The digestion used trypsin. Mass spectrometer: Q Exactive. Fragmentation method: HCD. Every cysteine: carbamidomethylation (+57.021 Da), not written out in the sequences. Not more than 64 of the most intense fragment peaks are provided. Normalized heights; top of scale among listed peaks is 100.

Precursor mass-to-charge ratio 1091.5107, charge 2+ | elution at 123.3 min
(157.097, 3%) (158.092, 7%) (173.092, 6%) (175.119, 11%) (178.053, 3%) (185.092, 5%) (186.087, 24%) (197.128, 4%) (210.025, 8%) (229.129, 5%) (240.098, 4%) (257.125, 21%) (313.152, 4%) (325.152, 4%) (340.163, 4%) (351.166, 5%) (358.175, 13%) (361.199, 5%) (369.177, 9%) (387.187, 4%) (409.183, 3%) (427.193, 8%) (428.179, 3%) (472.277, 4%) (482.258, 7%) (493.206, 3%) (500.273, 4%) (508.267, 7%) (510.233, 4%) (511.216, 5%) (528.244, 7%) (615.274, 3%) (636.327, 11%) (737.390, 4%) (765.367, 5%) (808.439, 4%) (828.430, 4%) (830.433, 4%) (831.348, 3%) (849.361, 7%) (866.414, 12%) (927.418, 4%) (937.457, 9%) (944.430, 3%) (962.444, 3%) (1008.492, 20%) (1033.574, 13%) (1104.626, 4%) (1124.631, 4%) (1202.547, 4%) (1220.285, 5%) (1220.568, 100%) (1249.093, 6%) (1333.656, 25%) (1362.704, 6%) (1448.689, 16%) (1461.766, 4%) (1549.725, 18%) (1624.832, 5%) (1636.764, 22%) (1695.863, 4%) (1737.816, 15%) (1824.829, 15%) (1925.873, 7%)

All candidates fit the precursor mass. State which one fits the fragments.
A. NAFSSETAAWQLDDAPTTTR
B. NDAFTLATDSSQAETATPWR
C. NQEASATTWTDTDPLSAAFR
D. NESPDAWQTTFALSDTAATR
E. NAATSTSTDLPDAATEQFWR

Pick E, NAATSTSTDLPDAATEQFWR.

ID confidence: 99%
What each peak is:
mz,ion
158.092,a2
173.092,internal AT
175.119,y1
186.087,b2
229.129,a3
240.098,b3-NH3
257.125,b3
340.163,b4-H2O
358.175,b4
361.199,y2
427.193,b5-H2O
428.179,b5-NH3
508.267,y3
528.244,b6-H2O
615.274,b7-H2O
636.327,y4
765.367,y5
831.348,b9-H2O
849.361,b9
866.414,y6
937.457,y7
944.430,b10-H2O
962.444,b10
1008.492,y8
1202.547,y10-H2O
1220.568,y10
1333.656,y11
1448.689,y12
1549.725,y13
1636.764,y14
1737.816,y15
1824.829,y16
1925.873,y17